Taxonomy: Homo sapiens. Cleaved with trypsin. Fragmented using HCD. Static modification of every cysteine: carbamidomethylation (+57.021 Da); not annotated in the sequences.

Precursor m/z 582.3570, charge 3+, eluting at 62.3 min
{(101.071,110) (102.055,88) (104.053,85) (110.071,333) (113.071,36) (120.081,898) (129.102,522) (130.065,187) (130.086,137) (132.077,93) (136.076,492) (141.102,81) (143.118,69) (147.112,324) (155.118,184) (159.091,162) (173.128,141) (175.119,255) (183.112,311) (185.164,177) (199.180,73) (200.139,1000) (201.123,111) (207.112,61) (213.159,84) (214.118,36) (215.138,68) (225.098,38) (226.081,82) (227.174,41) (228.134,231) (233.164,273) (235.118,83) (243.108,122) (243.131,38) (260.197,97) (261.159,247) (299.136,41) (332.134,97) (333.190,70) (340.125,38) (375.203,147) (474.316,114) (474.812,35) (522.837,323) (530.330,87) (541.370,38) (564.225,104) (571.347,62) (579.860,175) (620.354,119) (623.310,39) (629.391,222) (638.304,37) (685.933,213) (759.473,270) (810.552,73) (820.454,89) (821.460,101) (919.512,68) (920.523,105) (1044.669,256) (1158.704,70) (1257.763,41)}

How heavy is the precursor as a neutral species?
It comes to 1744.049 Da, via (m/z − 1.00728) × 3.

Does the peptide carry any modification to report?
Modifications to report: none.

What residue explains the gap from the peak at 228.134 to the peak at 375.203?
The residue matching the gap of 147.069 is phenylalanine (F), residue mass 147.068.

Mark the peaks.
147.112 (y1 +K); 260.197 (y2 +L); 541.370 (y5 +PAL); 810.552 (y7 +LR); 474.316 (y8^2+ +H); 1044.669 (y9 +P); 522.837 (y9^2+); 1158.704 (y10 +N); 579.860 (y10^2+); 1257.763 (y11 +V); 629.391 (y11^2+); 685.933 (y12^2+ +I); 759.473 (y13^2+ +F); 228.134 (b2 +NL); 375.203 (b3 +F); 129.102 (y1-H2O); 130.086 (y1-NH3); 571.347 (y10-NH3^2+); 200.139 (a2); 185.164 (int. IV-CO); 199.180 (int. LL-CO); 213.159 (int. IV); 214.118 (int. VN); 227.174 (int. LL); 233.164 (int. LF-CO); 235.118 (int. PH); 261.159 (int. LF); 110.071 (H immonium); 120.081 (F immonium)

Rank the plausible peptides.
NLFIVNPHLRPALLK (0.99)

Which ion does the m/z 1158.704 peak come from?
Identity of m/z 1158.704: y10 - the last 10 residues (NPHLRPALLK), charge 1+.

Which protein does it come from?
Dynein axonemal heavy chain 6 (DNAH6, Q9C0G6), residues 304 to 318.

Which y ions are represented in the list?
y1, y2, y5, y7, y8, y9, y10, y11, y12 and y13.